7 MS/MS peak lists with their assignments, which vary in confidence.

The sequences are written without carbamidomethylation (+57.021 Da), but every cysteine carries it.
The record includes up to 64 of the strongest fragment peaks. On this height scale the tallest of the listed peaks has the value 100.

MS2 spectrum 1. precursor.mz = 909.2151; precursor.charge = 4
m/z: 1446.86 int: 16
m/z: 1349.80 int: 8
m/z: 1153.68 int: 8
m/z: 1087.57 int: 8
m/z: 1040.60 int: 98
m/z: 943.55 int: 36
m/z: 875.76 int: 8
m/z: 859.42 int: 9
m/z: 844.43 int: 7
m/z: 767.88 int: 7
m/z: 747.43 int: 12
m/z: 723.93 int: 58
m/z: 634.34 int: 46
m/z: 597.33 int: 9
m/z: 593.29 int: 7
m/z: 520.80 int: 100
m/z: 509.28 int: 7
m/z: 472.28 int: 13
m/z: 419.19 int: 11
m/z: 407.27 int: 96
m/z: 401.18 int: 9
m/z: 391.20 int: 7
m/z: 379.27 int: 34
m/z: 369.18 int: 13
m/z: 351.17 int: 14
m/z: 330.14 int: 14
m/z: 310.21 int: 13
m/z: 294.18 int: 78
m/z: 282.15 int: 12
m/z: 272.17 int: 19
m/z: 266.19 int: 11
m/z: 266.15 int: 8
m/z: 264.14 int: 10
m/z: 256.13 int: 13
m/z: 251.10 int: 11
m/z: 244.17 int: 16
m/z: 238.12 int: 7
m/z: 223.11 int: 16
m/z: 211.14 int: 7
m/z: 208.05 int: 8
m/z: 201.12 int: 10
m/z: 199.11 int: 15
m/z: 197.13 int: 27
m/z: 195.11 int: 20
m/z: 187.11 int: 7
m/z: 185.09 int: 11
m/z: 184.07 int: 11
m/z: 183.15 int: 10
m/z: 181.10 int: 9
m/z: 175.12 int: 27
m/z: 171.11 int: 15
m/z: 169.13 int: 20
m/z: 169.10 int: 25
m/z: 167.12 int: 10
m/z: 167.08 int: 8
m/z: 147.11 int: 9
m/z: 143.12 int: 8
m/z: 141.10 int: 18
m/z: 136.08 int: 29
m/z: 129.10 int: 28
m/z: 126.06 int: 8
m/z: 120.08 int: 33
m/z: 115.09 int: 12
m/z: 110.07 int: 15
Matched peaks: 175.12 y1+ | 272.17 y2+ | 634.34 y5+ | 747.43 y6+ | 943.55 y8+ | 472.28 y8++ | 1040.60 y9+ | 520.80 y9++ | 1153.68 y10+ | 1349.80 y12+ | 1446.86 y13+ | 723.93 y13++ | 251.10 b2+ | 419.19 b4+ | 330.14 b3-H2O+ | 401.18 b4-H2O+ | 223.11 a2+ | 391.20 a4+ | 141.10 int PA-CO | 167.08 int SP-H2O | 167.12 int PP-CO | 169.10 int PA | 169.13 int VP-CO | 171.11 int PT-CO | 181.10 int PT-H2O | 183.15 int LP-CO | 185.09 int SP | 187.11 int SV | 195.11 int PP | 197.13 int VP | 199.11 int PT | 211.14 int LP | 238.12 int SPA-H2O | 256.13 int SPA | 266.15 int PAP | 294.18 int VPP | 310.21 int PVL | 407.27 int PPVL | 509.28 int PPASR | 110.07 imm(H) | 136.08 imm(Y)
Peptide: YSPAPPASRPTSSGYT[Phospho]PTTSVPPVLPPVLPHQPR with an M+2 precursor
Probability correct: 0.25
Close rivals: YSPAPPASRPTSSGYTPTTS[Phospho]VPPVLPPVLPHQPR with an M+2 precursor, 0.10; YSPAPPASRPTSSGYTPT[Phospho]TSVPPVLPPVLPHQPR with an M+2 precursor, 0.10; YSPAPPASRPTSS[Phospho]GYTPTTSVPPVLPPVLPHQPR with an M+2 precursor, 0.10

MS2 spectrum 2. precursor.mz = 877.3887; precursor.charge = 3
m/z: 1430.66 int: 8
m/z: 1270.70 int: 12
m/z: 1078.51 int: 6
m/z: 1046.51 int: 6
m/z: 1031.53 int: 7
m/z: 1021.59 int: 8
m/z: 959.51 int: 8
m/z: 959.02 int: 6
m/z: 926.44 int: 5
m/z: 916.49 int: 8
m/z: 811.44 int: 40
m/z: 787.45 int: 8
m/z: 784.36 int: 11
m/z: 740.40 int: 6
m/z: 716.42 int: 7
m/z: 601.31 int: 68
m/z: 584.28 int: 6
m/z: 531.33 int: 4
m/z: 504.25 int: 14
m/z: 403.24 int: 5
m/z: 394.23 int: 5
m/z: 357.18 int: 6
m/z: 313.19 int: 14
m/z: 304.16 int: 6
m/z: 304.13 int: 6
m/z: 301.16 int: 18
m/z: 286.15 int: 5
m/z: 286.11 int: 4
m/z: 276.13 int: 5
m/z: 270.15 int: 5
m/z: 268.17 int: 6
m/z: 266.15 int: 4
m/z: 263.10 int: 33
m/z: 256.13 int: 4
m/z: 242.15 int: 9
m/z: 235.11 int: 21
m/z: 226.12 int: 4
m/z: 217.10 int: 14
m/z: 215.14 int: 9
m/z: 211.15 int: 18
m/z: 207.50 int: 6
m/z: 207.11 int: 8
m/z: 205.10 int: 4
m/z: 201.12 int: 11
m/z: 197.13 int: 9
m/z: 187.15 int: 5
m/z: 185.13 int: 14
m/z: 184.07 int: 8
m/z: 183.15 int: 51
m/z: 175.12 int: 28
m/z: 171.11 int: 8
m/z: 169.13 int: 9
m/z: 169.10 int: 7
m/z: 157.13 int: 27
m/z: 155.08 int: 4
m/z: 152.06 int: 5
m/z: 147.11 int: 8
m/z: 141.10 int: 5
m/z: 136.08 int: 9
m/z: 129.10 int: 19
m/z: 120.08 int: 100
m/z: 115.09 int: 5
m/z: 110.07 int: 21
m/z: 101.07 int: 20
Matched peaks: 175.12 y1+ | 304.16 y2+ | 403.24 y3+ | 531.33 y4+ | 716.42 y6+ | 787.45 y7+ | 394.23 y7++ | 916.49 y8+ | 1031.53 y9+ | 263.10 b2+ | 504.25 b5+ | 286.15 y2-H2O+ | 1430.66 y14-H3PO4+ | 784.36 y15-H3PO4++ | 1078.51 y21-H3PO4++ | 235.11 a2+ | 242.15 int LGA | 357.18 int DLGA | 101.07 imm(Q) | 110.07 imm(H) | 120.08 imm(F)
Peptide: FDLGALM[Oxidation]SLHGESGS[Phospho]DEAGQKVER with an M+1 precursor
Probability correct: 0.50
Close rivals: FDLGALM[Oxidation]SLHGES[Phospho]GSDEAGQKVER with an M+1 precursor, 0.50

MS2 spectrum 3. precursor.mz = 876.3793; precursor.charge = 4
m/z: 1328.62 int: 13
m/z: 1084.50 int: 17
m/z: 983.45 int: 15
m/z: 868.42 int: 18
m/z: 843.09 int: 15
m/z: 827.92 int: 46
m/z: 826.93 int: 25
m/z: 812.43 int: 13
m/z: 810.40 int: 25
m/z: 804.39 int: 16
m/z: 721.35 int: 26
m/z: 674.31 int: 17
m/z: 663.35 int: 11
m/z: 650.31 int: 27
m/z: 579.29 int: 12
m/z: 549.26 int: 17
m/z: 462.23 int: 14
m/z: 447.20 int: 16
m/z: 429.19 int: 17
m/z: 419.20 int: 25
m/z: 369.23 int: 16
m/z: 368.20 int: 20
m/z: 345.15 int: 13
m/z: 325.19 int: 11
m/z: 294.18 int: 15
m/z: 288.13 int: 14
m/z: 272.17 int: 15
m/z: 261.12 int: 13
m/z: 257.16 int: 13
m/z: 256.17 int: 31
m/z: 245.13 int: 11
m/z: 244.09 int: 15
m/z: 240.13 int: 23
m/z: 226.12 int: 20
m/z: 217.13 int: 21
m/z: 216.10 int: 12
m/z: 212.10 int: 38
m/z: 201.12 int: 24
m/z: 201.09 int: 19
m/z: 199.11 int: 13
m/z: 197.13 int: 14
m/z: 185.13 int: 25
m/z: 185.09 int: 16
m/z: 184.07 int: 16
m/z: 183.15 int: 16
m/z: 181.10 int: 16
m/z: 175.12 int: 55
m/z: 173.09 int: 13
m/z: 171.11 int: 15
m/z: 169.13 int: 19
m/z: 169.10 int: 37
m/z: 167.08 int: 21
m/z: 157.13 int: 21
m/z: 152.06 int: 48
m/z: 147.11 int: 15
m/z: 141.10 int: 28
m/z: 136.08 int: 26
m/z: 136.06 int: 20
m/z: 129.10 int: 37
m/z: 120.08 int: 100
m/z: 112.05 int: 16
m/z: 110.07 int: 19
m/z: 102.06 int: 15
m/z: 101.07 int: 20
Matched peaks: 175.12 y1+ | 462.23 y4+ | 549.26 y5+ | 650.31 y6+ | 721.35 y7+ | 868.42 y8+ | 983.45 y9+ | 1084.50 y10+ | 1328.62 y12+ | 447.20 b6+ | 429.19 b6-H2O+ | 419.20 a6+ | 212.10 int PGG | 226.12 int GAP | 240.13 int PAA | 368.20 int QPAA | 579.29 int PAAQPN | 101.07 imm(Q) | 102.06 imm(E) | 120.08 imm(F)
Peptide: GGFGGAPGGPPS[Phospho]FDAN[Deamidated]QPAAQPNPFTDFATSGTER with an M+1 precursor
Probability correct: 0.40
Close rivals: GGFGGAPGGPPS[Phospho]FDANQPAAQPN[Deamidated]PFTDFATSGTER with an M+1 precursor, 0.30; GGFGGAPGGPPS[Phospho]FDANQPAAQ[Deamidated]PNPFTDFATSGTER with an M+1 precursor, 0.10; GGFGGAPGGPPS[Phospho]FDANQ[Deamidated]PAAQPNPFTDFATSGTER with an M+1 precursor, 0.10

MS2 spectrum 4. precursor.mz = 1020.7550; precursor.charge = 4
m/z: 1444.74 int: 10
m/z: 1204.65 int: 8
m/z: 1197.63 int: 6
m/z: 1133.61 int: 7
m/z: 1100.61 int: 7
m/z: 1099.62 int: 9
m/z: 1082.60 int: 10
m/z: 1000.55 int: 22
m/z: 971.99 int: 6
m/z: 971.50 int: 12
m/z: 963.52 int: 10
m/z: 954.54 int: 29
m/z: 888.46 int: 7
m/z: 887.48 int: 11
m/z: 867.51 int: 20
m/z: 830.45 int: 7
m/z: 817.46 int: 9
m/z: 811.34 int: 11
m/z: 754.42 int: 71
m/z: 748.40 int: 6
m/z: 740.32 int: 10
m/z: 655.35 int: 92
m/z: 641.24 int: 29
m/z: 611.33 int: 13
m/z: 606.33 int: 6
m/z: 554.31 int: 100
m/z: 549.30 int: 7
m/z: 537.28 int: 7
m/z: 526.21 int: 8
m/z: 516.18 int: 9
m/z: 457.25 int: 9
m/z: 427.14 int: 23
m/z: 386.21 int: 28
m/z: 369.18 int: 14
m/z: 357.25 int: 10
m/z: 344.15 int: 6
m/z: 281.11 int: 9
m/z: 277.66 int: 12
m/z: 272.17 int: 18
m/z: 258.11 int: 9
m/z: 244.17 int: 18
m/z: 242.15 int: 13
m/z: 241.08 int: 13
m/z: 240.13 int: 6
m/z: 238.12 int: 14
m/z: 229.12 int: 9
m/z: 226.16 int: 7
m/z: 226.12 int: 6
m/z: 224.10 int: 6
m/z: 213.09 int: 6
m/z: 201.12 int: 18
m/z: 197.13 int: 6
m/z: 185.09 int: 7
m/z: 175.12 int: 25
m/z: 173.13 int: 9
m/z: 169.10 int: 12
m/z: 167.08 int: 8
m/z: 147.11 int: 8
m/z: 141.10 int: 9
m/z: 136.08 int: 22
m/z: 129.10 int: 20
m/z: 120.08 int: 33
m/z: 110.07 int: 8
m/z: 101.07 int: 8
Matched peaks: 175.12 y1+ | 386.21 y3+ | 457.25 y4+ | 554.31 y5+ | 277.66 y5++ | 655.35 y6+ | 754.42 y7+ | 867.51 y8+ | 954.54 y9+ | 1082.60 y11+ | 1197.63 y12+ | 226.16 b2+ | 369.18 y3-NH3+ | 537.28 y5-NH3+ | 549.30 b11-H3PO4++ | 141.10 int PA-CO | 167.08 int SP-H2O | 169.10 int PA | 173.13 int SL-CO | 185.09 int SP | 201.12 int SL | 229.12 int VE | 242.15 int LQ | 258.11 int QE | 344.15 int VED | 101.07 imm(Q) | 136.08 imm(Y)
Peptide: KPATM[Oxidation]S[Phospho]TLGIVEDTPASPTLGPSYLQEDGASLVTPAPNR with an M+2 precursor
Probability correct: 0.35
Close rivals: KPAT[Phospho]M[Oxidation]STLGIVEDTPASPTLGPSYLQEDGASLVTPAPNR with an M+2 precursor, 0.25; KPATM[Oxidation]ST[Phospho]LGIVEDTPASPTLGPSYLQEDGASLVTPAPNR with an M+2 precursor, 0.20

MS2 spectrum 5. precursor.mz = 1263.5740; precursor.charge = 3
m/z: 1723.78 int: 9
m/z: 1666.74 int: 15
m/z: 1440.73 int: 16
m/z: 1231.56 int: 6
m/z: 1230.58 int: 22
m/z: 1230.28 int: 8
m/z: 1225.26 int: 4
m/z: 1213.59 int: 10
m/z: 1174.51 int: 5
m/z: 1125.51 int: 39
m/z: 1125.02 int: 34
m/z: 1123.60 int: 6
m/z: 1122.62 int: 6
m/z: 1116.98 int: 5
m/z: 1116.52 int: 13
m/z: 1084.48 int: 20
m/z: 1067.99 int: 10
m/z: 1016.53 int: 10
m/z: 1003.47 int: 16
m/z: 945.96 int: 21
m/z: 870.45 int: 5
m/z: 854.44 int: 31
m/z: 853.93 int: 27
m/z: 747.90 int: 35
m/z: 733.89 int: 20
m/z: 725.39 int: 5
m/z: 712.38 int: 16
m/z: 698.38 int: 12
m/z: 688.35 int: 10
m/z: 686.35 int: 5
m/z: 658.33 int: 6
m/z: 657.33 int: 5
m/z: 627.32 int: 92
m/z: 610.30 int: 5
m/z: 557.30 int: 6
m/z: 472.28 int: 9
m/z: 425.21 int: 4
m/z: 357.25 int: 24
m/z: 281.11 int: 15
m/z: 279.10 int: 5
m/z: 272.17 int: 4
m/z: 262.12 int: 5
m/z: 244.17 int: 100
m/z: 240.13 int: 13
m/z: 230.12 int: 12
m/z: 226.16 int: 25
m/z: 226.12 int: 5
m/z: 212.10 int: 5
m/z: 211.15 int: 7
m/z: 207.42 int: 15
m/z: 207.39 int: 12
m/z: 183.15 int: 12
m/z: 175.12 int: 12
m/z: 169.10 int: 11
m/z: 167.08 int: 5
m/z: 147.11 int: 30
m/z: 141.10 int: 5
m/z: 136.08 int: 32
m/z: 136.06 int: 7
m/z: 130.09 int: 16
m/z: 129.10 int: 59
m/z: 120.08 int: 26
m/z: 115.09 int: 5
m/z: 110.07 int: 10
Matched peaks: 147.11 y1+ | 244.17 y2+ | 357.25 y3+ | 472.28 y4+ | 688.35 y6+ | 1016.53 y9+ | 1440.73 y13+ | 1666.74 y32++ | 627.32 b7+ | 870.45 b9+ | 712.38 b16++ | 747.90 b17++ | 853.93 b19++ | 1116.98 b23++ | 129.10 y1-H2O+ | 130.09 y1-NH3+ | 226.16 y2-H2O+ | 610.30 b7-NH3+ | 945.96 b21-H3PO4++ | 1003.47 b22-H3PO4++ | 1067.99 b23-H3PO4++ | 1125.02 b24-H3PO4++ | 141.10 int AP-CO | 169.10 int AP | 212.10 int NP | 226.12 int PGA | 240.13 int AAP | 425.21 int PPTE | 854.44 b19++ isotope
Peptide: RGIGAGDSRPGASLGAAPDS[Phospho]DDENPPTESQLSEDLPK with an M+2 precursor
Probability correct: 0.90
Close rivals: none
Formula: C152H245N46O65P | Theoretical neutral mass: 3785.7017 Da

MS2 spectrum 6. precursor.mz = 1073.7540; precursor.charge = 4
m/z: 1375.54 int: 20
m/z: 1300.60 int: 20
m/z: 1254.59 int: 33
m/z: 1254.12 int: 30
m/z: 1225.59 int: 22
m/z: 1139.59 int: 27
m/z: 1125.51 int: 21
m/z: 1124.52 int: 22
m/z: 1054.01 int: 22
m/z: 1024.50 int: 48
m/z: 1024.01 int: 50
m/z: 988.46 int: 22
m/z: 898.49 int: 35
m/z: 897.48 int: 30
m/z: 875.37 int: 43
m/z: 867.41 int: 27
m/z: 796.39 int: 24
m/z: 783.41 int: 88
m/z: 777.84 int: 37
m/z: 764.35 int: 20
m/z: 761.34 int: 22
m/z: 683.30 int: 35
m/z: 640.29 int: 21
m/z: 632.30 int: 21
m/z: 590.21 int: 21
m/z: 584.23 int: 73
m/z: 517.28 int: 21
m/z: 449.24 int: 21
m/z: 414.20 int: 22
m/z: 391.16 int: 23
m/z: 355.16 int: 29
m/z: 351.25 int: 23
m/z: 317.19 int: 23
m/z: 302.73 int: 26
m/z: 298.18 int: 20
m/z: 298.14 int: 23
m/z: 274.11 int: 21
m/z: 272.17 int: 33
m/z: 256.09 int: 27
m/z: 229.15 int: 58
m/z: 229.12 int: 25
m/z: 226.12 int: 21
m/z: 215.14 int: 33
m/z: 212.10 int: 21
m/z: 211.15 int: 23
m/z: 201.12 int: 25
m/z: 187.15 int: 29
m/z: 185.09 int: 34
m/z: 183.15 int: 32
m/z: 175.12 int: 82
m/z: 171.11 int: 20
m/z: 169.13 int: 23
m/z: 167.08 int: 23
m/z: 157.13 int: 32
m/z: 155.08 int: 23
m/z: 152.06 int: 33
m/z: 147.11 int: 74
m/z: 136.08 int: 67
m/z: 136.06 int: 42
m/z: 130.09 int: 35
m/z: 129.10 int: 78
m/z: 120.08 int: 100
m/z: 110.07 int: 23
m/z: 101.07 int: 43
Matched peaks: 175.12 y1+ | 272.17 y2+ | 783.41 y7+ | 632.30 y18+++ | 274.11 b3+ | 1054.01 y20-NH3++ | 1225.59 y23-NH3++ | 1254.12 y24-NH3++ | 256.09 b3-H2O+ | 298.18 int SPI | 414.20 int PTQS | 101.07 imm(Q) | 110.07 imm(H) | 120.08 imm(F) | 136.08 imm(Y)
Peptide: ADSYQGS[Phospho]PTQSPIVQQGPVFTQNESSGSVGRHTPTQNAPR with an M+1 precursor
Probability correct: 0.25
Close rivals: ADSYQGSPTQS[Phospho]PIVQQGPVFTQNESSGSVGRHTPTQNAPR with an M+1 precursor, 0.20

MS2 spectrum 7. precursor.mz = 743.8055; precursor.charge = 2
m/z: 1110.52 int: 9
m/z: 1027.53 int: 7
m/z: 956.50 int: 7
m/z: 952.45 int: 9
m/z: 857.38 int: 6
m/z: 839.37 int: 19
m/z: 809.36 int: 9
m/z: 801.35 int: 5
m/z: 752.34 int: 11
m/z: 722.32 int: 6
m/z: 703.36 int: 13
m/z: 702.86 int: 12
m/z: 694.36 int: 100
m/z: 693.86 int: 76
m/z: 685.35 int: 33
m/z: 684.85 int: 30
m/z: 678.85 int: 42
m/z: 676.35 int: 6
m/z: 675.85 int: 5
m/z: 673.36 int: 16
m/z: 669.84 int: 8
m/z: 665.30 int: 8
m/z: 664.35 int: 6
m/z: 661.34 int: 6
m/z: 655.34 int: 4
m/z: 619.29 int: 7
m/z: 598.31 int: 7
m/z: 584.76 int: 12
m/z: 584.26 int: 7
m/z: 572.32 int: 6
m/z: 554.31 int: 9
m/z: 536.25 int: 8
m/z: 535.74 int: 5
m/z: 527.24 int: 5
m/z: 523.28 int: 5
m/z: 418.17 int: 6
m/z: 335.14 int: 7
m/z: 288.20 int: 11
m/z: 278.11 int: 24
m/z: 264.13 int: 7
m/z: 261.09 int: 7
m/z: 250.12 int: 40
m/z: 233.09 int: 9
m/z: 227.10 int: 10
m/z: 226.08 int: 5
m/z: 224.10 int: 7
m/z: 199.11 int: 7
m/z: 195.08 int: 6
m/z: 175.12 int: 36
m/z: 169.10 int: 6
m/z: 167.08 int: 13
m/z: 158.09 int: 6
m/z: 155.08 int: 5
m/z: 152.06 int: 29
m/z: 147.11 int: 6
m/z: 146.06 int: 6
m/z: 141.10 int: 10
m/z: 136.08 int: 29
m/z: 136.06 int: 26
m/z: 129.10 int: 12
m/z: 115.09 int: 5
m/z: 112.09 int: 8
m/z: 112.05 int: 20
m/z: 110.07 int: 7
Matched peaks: 175.12 y1+ | 278.11 b2+ | 335.14 b3+ | 158.09 y1-NH3+ | 665.30 y7-H3PO4+ | 752.34 y8-H3PO4+ | 839.37 y9-H3PO4+ | 952.45 y10-H3PO4+ | 527.24 y11-H3PO4++ | 1110.52 y12-H3PO4+ | 261.09 b2-NH3+ | 418.17 b4-H2O+ | 250.12 a2+ | 112.09 imm(R-NH3) | 136.08 imm(Y)
Peptide: NYGTLSSGGGYSS[Phospho]R with an M+1 precursor
Probability correct: 0.45
Close rivals: NYGTLSSGGGYS[Phospho]SR with an M+1 precursor, 0.20; NYGTLSS[Phospho]GGGYSSR with an M+1 precursor, 0.15; NYGTLS[Phospho]SGGGYSSR with an M+1 precursor, 0.05

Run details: Species: Neurospora crassa. Proteolysis: trypsin. The instrument in this experiment was Q Exactive.